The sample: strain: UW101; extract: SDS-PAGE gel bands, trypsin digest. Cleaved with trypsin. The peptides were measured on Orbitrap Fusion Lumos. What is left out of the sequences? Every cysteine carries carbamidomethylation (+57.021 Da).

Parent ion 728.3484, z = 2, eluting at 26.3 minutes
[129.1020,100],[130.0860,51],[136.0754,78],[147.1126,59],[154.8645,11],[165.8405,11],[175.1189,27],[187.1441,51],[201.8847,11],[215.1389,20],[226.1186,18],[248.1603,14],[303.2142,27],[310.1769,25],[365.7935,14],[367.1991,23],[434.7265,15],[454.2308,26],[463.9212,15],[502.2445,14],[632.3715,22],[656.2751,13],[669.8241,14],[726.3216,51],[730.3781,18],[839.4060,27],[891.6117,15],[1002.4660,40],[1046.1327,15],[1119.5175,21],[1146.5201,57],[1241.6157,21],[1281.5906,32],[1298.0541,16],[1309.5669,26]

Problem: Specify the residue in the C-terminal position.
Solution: Lysine (K).

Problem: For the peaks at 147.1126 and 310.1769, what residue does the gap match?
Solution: gap=163.0643; residue=tyrosine (Y); residue mass=163.0633

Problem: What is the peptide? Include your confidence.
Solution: YRQYDLYSGYK
Certainty: 0.99
Not ruled out: nothing close

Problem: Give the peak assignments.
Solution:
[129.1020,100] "y1-H2O",[130.0860,51] "y1-NH3",[136.0754,78] "Y immonium",[147.1126,59] "y1",[154.8645,11] "?",[165.8405,11] "?",[175.1189,27] "?",[187.1441,51] "?",[201.8847,11] "?",[215.1389,20] "?",[226.1186,18] "?",[248.1603,14] "?",[303.2142,27] "?",[310.1769,25] "y2",[365.7935,14] "?",[367.1991,23] "y3",[434.7265,15] "?",[454.2308,26] "y4",[463.9212,15] "?",[502.2445,14] "?",[632.3715,22] "?",[656.2751,13] "?",[669.8241,14] "?",[726.3216,51] "b5",[730.3781,18] "y6",[839.4060,27] "b6",[891.6117,15] "?",[1002.4660,40] "b7",[1046.1327,15] "?",[1119.5175,21] "?",[1146.5201,57] "b9",[1241.6157,21] "?",[1281.5906,32] "?",[1298.0541,16] "?",[1309.5669,26] "?"

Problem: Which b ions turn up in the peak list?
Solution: b5, b6, b7 and b9.

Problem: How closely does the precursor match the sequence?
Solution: A theoretical m/z of 728.3488 puts the error at -0.5 ppm.